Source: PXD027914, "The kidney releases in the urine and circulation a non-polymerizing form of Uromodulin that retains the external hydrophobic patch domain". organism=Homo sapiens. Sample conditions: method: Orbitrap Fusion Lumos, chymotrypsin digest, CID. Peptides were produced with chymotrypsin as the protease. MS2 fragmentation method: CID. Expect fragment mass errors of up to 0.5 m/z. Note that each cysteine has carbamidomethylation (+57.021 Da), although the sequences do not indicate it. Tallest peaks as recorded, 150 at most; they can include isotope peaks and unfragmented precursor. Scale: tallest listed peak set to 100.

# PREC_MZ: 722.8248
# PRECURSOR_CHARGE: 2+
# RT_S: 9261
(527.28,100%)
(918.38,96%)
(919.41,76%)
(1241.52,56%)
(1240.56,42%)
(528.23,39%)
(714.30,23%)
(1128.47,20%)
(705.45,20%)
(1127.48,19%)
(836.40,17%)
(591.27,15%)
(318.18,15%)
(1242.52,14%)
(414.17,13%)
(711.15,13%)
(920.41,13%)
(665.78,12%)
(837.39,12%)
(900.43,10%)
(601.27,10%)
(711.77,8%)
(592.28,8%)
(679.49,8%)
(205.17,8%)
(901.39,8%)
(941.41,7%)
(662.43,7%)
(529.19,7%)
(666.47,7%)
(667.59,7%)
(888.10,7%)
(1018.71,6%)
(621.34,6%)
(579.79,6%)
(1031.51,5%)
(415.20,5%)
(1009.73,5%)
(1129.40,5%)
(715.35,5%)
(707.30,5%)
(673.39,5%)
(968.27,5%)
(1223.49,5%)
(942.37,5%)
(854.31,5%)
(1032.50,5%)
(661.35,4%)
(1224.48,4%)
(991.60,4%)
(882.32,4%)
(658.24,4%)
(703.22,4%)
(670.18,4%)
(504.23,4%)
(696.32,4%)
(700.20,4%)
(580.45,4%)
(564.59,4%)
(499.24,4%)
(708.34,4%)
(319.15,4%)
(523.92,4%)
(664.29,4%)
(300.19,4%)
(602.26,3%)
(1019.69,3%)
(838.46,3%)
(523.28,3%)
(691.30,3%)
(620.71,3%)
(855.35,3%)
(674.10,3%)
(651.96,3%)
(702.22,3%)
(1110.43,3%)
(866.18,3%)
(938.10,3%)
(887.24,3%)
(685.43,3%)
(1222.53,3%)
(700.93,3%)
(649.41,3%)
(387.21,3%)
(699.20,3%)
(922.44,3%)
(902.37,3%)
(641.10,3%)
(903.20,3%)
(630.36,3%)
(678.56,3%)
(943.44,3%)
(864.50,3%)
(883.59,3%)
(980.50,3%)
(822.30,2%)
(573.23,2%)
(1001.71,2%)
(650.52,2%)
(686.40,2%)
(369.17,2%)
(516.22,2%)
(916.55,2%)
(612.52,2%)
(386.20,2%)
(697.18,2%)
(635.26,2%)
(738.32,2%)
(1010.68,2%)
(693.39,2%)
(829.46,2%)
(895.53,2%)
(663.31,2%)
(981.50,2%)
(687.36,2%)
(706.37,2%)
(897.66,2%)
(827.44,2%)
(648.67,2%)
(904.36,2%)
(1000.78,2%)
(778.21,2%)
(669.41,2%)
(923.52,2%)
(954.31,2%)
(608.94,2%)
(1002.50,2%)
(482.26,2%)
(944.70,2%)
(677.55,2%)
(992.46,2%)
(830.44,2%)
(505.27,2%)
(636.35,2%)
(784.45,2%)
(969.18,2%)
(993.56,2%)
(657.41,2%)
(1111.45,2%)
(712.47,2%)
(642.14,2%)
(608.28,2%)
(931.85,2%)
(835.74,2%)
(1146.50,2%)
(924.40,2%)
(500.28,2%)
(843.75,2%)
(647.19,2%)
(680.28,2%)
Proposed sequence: [Gln->pyro-Glu]-QGMNLPTESGELW 0.99
Formula: C63H93N15O22S
Calculated monoisotopic mass: 1443.6340 Da
Precursor mass error: +0.7 ppm
Intensity explained: 44%
Bond coverage: 6 of 12
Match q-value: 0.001
Neutral mass: 1443.635 Da
Stretches of unproven order: Q1-N4, P6-E8, G10-E11
Ions assigned: 205.17 -> y_1; 318.18 -> y_2; 386.20 -> a_4; 414.17 -> b_4; 499.24 -> a_5; 504.23 -> y_4; 505.27 -> y_4 isotope; 527.28 -> b_5; 528.23 -> b_5 isotope; 573.23 -> y_5-H2O; 591.27 -> y_5; 707.30 -> b_7-H2O; 836.40 -> b_8-H2O; 854.31 -> b_8; 855.35 -> b_8 isotope; 900.43 -> y_8-H2O; 918.38 -> y_8; 941.41 -> b_9; 942.37 -> b_9 isotope; 980.50 -> b_10-H2O; 1031.51 -> y_9; 1032.50 -> y_9 isotope; 1110.43 -> b_11-NH3; 1111.45 -> b_11-NH3 isotope; 1127.48 -> b_11; 1128.47 -> y_10-NH3; 1129.40 -> y_10-NH3 isotope; 1222.53 -> b_12-H2O; 1223.49 -> b_12-NH3; 1224.48 -> b_12-NH3 isotope; 1240.56 -> b_12